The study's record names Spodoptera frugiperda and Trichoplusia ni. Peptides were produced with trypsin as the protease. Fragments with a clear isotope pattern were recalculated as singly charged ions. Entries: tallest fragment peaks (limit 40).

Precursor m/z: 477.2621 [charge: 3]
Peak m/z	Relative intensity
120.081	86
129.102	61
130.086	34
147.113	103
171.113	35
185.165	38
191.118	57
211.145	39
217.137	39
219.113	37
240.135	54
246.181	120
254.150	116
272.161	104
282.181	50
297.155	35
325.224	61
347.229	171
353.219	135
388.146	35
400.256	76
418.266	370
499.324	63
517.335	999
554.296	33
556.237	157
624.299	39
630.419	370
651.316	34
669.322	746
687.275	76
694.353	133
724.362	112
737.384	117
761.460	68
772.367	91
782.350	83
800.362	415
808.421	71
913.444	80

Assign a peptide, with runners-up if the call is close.
LPAAGSGDMIVATVK
Confidence: secure

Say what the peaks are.
mz,ion
129.102,y1-H2O
130.086,y1-NH3
147.113,y1
171.113,internal VA
211.145,b2
240.135,internal PAA
246.181,y2
254.150,internal VAT-H2O
272.161,internal VAT
282.181,b3
297.155,internal PAAG
325.224,a4
347.229,y3
353.219,b4
400.256,y4-H2O
418.266,y4
499.324,y5-H2O
517.335,y5
554.296,b7
630.419,y6
651.316,b8-H2O
669.322,b8
761.460,y7
772.367,a9
782.350,b9-H2O
800.362,b9
913.444,b10

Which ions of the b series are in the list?
b2, b3, b4, b7, b8, b9 and b10.